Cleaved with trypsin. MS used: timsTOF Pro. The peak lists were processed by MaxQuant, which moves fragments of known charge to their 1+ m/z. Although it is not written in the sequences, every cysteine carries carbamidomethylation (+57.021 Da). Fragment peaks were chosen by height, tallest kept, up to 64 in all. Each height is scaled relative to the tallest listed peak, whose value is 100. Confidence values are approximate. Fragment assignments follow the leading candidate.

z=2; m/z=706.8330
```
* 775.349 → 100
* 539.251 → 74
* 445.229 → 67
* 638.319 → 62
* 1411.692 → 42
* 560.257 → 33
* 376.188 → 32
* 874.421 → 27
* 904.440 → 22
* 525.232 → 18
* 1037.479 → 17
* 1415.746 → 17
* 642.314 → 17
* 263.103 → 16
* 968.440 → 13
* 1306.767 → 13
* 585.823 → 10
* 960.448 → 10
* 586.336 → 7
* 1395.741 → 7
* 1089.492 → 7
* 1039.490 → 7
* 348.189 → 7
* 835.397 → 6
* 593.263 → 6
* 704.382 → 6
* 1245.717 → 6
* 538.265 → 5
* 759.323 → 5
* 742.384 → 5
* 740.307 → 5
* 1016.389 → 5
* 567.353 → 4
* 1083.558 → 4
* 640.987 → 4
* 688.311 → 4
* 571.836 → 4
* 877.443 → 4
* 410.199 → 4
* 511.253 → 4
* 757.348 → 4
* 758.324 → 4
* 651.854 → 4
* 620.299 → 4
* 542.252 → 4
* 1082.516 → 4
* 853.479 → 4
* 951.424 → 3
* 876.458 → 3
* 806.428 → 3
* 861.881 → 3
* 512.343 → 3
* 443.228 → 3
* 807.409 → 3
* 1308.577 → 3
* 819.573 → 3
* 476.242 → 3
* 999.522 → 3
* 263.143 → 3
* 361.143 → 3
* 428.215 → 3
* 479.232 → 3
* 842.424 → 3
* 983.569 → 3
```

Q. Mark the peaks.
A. 445.229: y3 +PK(+86.04)D, 560.257: y4 +D, 688.311: y5 +Q, 775.349: y6 +S, 874.421: y7 +V, 1037.479: y8 +Y, 263.103: b2 +DF, 376.188: b3 +I, 539.251: b4 +Y, 638.319: b5 +V, 968.440: b8 +SQD, 542.252: y4-H2O, 758.324: y6-NH3, 835.397: b7-H2O, 348.189: a3, 511.253: a4

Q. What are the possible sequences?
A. DFIYVSQDPK(+86.04)D [highly likely]

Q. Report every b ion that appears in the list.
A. b2, b3, b4, b5 and b8.

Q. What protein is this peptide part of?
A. Trifunctional enzyme subunit beta, mitochondrial (Hadhb, Q99JY0), residues 340 to 350.

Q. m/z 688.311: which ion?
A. For m/z 688.311, the assignment is y5: the last 5 residues (QDPKD), charge 1+.